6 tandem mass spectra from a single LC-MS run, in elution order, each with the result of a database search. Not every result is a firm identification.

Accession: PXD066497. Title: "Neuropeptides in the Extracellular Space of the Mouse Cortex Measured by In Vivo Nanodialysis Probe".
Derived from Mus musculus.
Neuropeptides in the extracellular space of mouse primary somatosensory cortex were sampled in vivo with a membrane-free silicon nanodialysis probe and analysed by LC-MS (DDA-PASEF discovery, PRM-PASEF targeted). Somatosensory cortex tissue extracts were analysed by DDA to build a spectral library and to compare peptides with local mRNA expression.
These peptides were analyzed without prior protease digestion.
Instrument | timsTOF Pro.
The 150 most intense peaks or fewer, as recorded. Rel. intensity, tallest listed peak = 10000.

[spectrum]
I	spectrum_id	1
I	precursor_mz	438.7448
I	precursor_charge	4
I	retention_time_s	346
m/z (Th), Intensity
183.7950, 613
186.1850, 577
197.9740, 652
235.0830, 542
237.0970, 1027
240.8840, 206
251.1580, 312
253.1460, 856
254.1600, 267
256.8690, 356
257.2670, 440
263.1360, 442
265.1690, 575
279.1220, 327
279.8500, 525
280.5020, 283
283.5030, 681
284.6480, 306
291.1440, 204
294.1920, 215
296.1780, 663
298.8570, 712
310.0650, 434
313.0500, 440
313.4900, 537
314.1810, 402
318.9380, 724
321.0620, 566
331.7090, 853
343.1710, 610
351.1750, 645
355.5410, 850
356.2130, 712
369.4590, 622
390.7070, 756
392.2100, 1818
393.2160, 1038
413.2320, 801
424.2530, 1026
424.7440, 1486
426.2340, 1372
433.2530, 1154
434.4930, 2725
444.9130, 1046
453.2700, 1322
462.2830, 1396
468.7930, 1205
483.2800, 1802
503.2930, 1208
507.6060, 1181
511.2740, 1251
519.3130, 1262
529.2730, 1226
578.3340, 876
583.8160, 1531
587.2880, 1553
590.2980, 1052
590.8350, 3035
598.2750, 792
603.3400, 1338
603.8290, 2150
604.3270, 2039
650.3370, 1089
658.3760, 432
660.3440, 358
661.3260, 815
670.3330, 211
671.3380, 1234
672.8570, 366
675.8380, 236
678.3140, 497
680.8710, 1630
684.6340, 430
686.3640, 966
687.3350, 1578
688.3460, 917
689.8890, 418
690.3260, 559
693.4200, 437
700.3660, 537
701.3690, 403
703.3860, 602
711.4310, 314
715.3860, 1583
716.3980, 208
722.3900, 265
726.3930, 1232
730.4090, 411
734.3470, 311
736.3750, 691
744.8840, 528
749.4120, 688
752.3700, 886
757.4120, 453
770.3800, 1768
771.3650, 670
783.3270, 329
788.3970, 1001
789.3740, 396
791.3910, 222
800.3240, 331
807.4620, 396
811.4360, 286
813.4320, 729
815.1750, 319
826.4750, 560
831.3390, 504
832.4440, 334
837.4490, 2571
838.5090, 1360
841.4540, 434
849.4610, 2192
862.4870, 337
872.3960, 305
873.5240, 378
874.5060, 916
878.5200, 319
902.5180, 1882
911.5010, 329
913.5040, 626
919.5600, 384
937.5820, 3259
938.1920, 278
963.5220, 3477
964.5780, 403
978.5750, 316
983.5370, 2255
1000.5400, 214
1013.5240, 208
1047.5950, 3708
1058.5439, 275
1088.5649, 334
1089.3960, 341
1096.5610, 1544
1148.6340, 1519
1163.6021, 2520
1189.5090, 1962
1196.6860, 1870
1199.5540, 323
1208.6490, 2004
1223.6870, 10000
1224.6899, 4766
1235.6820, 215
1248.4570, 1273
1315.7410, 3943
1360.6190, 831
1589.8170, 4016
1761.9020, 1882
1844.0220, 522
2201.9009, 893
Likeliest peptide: RRPRPTTVTTGHTGSK (90%)
Calculated monoisotopic mass: 1750.9551 Da
Intensity explained: 29%
Neutral mass: 1750.950 Da
Peak labels: 284.6480 y6-H2O(2+) | 296.1780 b2-NH3 | 392.2100 y4 | 393.2160 y4+i | 424.2530 b7-H2O(2+) | 424.7440 b7-NH3(2+) | 433.2530 b7(2+) | 434.4930 precursor-NH3(4+) | 529.2730 y5 | 603.3400 b11-H2O(2+) | 603.8290 b11-NH3(2+) | 604.3270 b11-NH3(2+)+i | 680.8710 b12(2+) | 687.3350 y7 | 722.3900 b13-H2O(2+) | 770.3800 y8-H2O | 771.3650 y8-NH3 | 788.3970 y8 | 964.5780 b8 | 1047.5950 b9-H2O | 1148.6340 b10-H2O | 1223.6870 b11 | 1224.6899 b11+i

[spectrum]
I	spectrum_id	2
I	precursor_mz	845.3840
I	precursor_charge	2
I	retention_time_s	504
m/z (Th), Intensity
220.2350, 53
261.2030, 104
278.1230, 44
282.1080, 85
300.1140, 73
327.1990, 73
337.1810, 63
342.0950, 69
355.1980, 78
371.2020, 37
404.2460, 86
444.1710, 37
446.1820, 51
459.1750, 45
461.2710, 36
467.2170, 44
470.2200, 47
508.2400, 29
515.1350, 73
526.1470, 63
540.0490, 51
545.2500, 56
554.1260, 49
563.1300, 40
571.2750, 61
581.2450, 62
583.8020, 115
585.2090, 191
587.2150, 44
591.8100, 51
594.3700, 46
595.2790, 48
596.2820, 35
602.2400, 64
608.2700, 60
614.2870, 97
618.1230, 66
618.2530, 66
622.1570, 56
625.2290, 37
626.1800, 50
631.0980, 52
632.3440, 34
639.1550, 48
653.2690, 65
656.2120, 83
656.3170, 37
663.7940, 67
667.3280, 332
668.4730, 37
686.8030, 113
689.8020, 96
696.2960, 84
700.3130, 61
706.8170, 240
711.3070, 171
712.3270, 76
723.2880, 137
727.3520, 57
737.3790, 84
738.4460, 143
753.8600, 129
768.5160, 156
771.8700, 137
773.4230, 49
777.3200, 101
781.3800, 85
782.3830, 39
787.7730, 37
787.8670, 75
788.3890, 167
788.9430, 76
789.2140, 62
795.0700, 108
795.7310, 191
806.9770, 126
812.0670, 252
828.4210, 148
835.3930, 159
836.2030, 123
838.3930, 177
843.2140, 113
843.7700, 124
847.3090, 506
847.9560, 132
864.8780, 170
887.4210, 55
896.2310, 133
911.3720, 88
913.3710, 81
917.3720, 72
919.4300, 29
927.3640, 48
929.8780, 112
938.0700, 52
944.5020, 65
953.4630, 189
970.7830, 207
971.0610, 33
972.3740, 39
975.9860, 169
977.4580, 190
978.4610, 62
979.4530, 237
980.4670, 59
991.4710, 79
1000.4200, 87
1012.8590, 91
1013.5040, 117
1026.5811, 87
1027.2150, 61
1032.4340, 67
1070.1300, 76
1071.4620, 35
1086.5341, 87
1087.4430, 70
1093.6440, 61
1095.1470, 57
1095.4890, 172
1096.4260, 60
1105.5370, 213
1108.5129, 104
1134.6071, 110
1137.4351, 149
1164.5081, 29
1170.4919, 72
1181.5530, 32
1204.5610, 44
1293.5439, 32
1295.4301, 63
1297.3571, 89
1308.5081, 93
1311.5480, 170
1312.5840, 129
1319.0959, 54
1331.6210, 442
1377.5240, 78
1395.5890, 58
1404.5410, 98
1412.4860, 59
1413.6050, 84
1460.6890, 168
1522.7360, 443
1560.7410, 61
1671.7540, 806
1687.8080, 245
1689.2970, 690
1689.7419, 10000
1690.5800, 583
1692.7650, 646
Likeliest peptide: DNEPEKPVADSETKM (90%)
Calculated monoisotopic mass: 1688.7563 Da
Intensity explained: 8%
Neutral mass: 1688.753 Da
Peak labels: 342.0950 b3-NH3 | 508.2400 y4 | 585.2090 b5 | 595.2790 y5 | 596.2820 y5+i | 706.8170 b13(2+) | 787.8670 y14(2+) | 977.4580 y9 | 978.4610 y9+i | 1095.4890 b10 | 1105.5370 y10 | 1164.5081 b11-H2O | 1293.5439 b12-H2O | 1311.5480 b12 | 1331.6210 y12 | 1395.5890 b13-NH3 | 1460.6890 y13

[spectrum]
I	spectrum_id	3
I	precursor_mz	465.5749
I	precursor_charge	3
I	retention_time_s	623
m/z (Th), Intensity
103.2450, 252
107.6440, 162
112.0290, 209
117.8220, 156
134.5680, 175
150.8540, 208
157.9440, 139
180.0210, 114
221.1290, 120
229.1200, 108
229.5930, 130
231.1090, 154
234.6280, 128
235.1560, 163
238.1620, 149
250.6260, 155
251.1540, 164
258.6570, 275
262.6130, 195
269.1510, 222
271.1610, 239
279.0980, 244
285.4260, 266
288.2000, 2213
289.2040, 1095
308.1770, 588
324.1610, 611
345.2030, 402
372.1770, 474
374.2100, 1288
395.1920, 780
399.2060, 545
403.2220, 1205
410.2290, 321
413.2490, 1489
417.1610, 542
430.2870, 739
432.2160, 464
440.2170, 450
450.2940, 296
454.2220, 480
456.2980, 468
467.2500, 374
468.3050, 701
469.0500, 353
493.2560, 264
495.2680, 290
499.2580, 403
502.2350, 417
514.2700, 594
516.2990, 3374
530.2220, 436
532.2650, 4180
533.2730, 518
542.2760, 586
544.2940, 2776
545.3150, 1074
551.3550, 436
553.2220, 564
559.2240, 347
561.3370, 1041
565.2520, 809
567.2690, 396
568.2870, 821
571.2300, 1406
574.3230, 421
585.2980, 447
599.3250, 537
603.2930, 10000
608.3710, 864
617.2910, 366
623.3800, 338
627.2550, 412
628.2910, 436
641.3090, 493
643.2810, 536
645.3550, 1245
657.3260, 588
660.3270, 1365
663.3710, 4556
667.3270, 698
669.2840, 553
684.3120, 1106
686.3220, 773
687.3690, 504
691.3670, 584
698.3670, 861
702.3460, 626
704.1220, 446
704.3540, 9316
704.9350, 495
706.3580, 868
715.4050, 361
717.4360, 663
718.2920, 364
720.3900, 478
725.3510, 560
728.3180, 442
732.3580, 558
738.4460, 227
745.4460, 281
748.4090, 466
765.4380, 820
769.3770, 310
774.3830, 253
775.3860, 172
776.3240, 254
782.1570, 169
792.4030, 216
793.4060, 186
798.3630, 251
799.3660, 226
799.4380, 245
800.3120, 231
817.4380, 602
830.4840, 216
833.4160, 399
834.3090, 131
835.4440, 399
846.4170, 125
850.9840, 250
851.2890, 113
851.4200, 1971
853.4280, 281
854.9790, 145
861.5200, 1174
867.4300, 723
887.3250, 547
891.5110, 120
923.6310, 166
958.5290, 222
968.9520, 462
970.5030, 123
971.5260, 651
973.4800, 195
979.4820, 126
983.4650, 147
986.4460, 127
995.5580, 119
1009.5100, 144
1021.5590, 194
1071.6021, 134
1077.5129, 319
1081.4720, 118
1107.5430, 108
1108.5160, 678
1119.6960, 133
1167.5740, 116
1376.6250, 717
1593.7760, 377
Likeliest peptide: RAKGMFTAEDLR (90%)
Calculated monoisotopic mass: 1393.7136 Da
Intensity explained: 43%
Neutral mass: 1393.703 Da
Peak labels: 288.2000 y2 | 403.2220 y3 | 514.2700 y4-H2O | 516.2990 a5 | 532.2650 y4 | 533.2730 y4+i | 544.2940 b5 | 585.2980 y5-H2O | 603.2930 y5 | 663.3710 a6 | 691.3670 b6 | 704.3540 y6 | 792.4030 b7 | 793.4060 b7+i | 833.4160 y7-H2O | 846.4170 b8-NH3 | 851.4200 y7 | 1167.5740 y10

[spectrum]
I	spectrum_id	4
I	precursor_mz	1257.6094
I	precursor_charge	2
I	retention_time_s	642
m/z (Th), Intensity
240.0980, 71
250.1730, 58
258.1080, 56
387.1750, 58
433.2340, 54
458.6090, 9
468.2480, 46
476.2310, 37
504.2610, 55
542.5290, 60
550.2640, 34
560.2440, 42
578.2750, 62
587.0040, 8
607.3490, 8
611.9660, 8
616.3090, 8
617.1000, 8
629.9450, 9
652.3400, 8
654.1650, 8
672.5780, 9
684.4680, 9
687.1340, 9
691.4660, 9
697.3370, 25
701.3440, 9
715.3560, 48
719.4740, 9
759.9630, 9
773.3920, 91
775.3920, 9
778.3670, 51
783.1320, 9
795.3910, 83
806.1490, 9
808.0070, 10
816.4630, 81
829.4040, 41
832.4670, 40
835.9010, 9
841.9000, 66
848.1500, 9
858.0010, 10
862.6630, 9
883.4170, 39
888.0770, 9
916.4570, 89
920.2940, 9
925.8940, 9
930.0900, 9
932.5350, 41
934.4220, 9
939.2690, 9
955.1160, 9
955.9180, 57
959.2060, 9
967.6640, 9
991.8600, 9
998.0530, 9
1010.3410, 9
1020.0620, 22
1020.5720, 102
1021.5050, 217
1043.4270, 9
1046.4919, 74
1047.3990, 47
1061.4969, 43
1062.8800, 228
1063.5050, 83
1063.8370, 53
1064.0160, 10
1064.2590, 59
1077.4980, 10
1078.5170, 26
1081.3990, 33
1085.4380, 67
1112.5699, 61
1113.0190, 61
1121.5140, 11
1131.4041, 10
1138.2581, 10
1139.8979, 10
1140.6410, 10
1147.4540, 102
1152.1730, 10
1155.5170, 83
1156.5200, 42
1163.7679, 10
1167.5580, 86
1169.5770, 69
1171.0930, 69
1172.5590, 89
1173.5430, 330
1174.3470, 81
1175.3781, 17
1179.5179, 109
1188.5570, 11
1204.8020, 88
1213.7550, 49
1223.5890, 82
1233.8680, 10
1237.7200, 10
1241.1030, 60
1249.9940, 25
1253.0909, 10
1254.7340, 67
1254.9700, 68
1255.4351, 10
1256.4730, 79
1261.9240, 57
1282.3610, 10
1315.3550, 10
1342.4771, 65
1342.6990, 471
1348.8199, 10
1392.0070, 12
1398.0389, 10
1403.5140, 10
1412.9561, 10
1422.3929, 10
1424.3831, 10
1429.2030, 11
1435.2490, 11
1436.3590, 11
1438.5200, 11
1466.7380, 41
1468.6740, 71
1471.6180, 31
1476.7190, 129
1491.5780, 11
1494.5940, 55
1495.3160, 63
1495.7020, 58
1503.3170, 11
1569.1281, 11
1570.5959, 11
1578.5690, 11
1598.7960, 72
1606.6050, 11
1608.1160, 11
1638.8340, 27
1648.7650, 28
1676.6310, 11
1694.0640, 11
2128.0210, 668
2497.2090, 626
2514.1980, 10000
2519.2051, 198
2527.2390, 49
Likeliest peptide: SSTLPQTGGSQQPPQPQQAYSQKA (60%); alternatively QAAAGDIRNEM[Oxidation]LADSNNAVGLPATV (10%); alternatively something else (30%)
Different peptides fit this precursor.
Neutral mass: 2513.204 Da
Peak labels (best match): 258.1080 b3-H2O | 433.2340 y4 | 468.2480 b5-H2O | 715.3560 b7 | 778.3670 y7-NH3 | 795.3910 y7 | 829.4040 b9 | 1063.5050 y20(2+) | 1064.0160 y20(2+)+i | 1155.5170 b12-NH3 | 1156.5200 b12-NH3+i | 1172.5590 b12 | 1342.6990 y12 | 1476.7190 b15-H2O | 1598.7960 y14

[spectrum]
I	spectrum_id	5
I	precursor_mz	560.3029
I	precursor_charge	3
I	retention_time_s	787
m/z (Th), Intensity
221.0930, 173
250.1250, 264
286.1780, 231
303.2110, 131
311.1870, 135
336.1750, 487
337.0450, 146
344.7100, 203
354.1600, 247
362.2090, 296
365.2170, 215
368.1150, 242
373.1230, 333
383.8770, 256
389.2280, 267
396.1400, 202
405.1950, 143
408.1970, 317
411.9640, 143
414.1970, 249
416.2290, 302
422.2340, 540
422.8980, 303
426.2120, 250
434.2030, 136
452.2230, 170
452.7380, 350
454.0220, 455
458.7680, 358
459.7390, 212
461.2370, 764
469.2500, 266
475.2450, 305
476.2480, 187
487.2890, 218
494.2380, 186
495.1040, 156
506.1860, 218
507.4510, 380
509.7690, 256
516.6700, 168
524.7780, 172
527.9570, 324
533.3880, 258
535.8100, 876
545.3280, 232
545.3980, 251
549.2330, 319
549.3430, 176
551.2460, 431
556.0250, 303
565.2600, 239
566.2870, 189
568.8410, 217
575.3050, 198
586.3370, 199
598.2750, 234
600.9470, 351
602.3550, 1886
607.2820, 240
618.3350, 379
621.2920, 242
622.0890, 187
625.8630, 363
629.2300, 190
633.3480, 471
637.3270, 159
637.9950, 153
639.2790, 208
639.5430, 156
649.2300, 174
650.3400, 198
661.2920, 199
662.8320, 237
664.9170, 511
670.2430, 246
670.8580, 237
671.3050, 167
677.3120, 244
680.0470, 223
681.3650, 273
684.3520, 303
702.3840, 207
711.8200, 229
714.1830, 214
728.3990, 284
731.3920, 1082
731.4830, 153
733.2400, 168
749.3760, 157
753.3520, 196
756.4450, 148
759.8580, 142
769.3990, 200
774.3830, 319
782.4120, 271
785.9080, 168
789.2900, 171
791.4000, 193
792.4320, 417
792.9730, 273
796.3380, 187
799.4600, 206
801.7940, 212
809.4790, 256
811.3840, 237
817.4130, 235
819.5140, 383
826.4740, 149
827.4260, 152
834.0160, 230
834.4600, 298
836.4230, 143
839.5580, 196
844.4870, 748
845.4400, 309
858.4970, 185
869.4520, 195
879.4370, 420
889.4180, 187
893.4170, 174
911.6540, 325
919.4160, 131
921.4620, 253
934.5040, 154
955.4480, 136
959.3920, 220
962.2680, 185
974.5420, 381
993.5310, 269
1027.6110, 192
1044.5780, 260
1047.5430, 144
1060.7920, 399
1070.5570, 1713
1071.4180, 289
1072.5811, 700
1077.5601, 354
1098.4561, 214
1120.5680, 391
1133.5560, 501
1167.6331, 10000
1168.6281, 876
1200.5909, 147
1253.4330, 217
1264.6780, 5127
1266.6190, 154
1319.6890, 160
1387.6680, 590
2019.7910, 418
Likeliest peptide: ALTEPPPEIEGEIKR (90%)
Calculated monoisotopic mass: 1677.8938 Da
Intensity explained: 36%
Neutral mass: 1677.887 Da
Peak labels: 286.1780 b3 | 303.2110 y2 | 545.3280 y4 | 575.3050 y10-H2O(2+) | 602.3550 y5 | 731.3920 y6 | 817.4130 b8-H2O | 826.4740 y7-H2O | 844.4870 y7 | 1077.5601 b10 | 1167.6331 y10 | 1168.6281 y10+i | 1264.6780 y11

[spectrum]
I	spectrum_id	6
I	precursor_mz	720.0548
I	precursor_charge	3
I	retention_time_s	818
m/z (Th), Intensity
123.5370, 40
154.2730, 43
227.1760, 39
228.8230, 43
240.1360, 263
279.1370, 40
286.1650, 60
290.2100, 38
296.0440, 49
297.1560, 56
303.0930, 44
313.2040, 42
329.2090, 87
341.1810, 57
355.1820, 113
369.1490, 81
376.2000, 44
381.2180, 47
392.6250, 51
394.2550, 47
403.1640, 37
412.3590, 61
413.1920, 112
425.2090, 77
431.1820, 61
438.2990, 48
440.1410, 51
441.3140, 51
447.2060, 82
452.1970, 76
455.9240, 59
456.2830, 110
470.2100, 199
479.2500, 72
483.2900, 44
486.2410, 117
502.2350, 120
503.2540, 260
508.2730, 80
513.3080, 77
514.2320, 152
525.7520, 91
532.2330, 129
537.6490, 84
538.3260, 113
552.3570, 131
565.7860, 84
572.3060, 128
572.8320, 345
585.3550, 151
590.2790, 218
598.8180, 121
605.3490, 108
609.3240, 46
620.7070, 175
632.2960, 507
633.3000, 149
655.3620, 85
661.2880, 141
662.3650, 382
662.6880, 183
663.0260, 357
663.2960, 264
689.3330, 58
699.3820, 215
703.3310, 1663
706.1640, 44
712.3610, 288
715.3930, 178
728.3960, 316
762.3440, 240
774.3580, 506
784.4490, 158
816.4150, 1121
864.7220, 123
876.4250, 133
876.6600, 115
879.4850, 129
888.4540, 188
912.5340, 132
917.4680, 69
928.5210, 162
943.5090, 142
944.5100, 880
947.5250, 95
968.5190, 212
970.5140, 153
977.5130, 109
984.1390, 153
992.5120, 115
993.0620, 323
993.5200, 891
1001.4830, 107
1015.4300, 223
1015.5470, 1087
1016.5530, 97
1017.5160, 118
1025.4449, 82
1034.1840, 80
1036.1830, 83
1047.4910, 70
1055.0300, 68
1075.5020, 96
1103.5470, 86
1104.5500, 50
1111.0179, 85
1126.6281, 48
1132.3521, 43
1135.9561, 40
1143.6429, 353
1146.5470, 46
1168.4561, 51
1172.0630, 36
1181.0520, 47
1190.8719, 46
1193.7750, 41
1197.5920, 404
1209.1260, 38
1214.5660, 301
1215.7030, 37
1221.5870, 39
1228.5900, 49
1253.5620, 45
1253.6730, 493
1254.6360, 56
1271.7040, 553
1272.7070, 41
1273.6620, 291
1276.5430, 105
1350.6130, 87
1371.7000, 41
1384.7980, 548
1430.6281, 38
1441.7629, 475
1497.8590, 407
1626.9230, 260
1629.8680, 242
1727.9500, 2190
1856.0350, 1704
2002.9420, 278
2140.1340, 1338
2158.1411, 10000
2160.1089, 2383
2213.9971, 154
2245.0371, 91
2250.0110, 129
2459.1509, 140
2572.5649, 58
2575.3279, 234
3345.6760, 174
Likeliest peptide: [Acetyl]-MEKTELIQKAKLAEQAER (99%)
Calculated monoisotopic mass: 2157.1464 Da
Intensity explained: 59%
Neutral mass: 2157.143 Da
Peak labels: 303.0930 b2 | 413.1920 b3-H2O | 441.3140 internal KAKL | 503.2540 y4 | 508.2730 y9(2+) | 514.2320 b4-H2O | 532.2330 b4 | 572.3060 b9(2+) | 598.8180 b10-H2O(2+) | 632.2960 y5 | 633.3000 y5+i | 661.2880 b5 | 662.3650 y17(3+) | 703.3310 y6 | 774.3580 b6 | 816.4150 y7 | 928.5210 y16(2+) | 944.5100 y8 | 992.5120 b17(2+) | 993.0620 y17(2+) | 1015.5470 y9 | 1016.5530 y9+i | 1126.6281 y10-NH3 | 1143.6429 y10 | 1197.5920 b10-NH3 | 1253.6730 y11-H2O | 1271.7040 y11 | 1272.7070 y11+i | 1384.7980 y12 | 1497.8590 y13 | 1626.9230 y14 | 1727.9500 y15 | 1856.0350 y16 | 2158.1411 precursor